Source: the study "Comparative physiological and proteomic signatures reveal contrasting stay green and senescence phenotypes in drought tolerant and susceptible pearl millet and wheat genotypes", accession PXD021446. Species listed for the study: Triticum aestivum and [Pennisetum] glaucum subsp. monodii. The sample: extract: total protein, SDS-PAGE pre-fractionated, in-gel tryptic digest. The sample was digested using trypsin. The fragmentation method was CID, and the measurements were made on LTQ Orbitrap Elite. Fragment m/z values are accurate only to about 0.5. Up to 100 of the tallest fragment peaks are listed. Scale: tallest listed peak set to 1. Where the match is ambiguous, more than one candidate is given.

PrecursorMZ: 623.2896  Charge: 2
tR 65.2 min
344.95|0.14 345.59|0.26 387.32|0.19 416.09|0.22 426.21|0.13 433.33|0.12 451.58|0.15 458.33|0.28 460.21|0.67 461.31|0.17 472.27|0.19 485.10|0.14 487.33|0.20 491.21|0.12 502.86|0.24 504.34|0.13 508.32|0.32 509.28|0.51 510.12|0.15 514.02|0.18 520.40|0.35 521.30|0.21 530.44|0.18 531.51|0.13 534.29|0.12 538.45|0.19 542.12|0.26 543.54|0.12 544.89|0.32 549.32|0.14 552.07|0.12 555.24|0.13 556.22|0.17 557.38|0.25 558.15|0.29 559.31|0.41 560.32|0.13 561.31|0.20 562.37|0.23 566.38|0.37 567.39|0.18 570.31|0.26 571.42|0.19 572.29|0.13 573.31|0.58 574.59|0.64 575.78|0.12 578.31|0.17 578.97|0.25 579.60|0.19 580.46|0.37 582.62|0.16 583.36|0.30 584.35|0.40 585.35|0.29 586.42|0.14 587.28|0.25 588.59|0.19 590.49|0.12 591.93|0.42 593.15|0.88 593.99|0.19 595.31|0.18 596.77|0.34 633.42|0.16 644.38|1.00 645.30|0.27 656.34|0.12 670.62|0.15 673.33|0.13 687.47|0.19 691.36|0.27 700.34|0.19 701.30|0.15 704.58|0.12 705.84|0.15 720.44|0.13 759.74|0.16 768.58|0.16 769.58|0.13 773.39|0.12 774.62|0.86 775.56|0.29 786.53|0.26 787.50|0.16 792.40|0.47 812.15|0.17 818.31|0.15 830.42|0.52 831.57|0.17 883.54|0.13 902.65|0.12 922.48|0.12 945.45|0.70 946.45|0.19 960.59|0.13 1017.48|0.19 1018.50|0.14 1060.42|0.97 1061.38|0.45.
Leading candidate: NADDGEALDGIR
Confidence: near certain, 99%
Mods: none | Precursor error: +1.1 ppm | Matched intensity: 25% | Cleavages seen: 8 of 11 | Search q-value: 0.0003 | Order taken from the database: D9-R12
Interpreted peaks: 460.21 -> y4, 573.31 -> y5 +L, 644.38 -> y6 +A, 773.39 -> y7 +E, 830.42 -> y8 +G, 945.45 -> y9 +D, 1060.42 -> y10 +D, 566.38 -> y11^2+ +A, 416.09 -> b4, 461.31 -> y4 iso1, 645.30 -> y6 iso1, 831.57 -> y8 iso1, 946.45 -> y9 iso1, 1061.38 -> y10 iso1